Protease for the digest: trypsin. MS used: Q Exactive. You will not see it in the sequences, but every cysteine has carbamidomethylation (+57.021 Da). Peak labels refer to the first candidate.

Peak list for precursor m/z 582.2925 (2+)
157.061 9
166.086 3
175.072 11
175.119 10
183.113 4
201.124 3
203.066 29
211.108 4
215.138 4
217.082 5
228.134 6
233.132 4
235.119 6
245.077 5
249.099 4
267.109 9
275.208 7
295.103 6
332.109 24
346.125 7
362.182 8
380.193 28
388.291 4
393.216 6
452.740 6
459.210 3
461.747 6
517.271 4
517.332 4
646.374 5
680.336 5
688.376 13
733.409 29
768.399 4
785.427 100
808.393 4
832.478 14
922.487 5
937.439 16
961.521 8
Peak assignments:
mz,ion
733.409,y(6)
203.066,b(2)
332.109,b(3)
832.478,y(7)
175.072,a(2)
961.521,y(8)
346.125,int(SQ[Deamidated]E)
275.208,y(2)
646.374,y(5)
517.332,y(4)
388.291,y(3)
459.210,int(SQ[Deamidated]EL)
Leading candidate: SDEVSQ[Deamidated]ELKK (prob. 0.99)
PTMs: deamidation on Q6
Theoretical neutral mass: 1162.5717 Da
Precursor error: -1.1 ppm
Matched intensity: 33%
Residues whose order the peaks leave open: S1-D2